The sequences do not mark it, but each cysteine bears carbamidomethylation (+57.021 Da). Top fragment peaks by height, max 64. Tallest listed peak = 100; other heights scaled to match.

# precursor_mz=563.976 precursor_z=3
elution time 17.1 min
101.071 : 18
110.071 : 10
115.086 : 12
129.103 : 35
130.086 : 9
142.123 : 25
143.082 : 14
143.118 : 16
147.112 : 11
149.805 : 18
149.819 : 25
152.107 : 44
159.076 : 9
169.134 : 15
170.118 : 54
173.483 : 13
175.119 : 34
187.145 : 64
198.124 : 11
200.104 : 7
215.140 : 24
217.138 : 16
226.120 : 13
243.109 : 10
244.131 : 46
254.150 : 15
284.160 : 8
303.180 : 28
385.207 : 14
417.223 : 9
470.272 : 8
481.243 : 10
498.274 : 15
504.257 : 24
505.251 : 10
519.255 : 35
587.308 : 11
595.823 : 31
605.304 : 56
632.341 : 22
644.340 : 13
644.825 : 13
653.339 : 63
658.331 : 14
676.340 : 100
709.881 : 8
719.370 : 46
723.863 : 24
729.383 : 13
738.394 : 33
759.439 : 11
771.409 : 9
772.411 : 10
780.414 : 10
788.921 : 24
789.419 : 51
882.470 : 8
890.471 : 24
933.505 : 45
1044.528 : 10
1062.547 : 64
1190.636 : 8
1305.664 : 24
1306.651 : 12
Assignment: LTGLDKEK(+86.04)SLSEQR (prob. 0.90)
Elemental formula: C71H124N20O27
Observed mass: 1688.906 Da
Ions assigned: 101.071 = imm. Q; 159.076 = TG internal; 175.119 = y1; 187.145 = a2; 215.140 = b2; 244.131 = DK internal; 254.150 = b3-18; 303.180 = y2; 519.255 = y4; 587.308 = y9-17^2; 595.823 = y9^2; 632.341 = y5; 644.340 = y10-18^2; 644.825 = y10-17^2; 653.339 = y10^2; 709.881 = y11^2; 719.370 = y6; 729.383 = y12-18^2; 738.394 = y12^2; 780.414 = y13-17^2; 788.921 = y13^2; 933.505 = y7; 1044.528 = y8-18; 1062.547 = y8; 1190.636 = y9; 1305.664 = y10

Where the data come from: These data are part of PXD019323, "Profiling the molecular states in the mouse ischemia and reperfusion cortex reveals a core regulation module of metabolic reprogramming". Organism: Mus musculus. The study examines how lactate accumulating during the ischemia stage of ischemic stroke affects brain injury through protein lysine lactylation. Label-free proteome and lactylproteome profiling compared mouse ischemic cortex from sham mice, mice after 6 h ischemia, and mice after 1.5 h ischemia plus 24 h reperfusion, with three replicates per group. Digestion was done with trypsin. Mass spectrometer Q Exactive Plus, fragmentation HCD.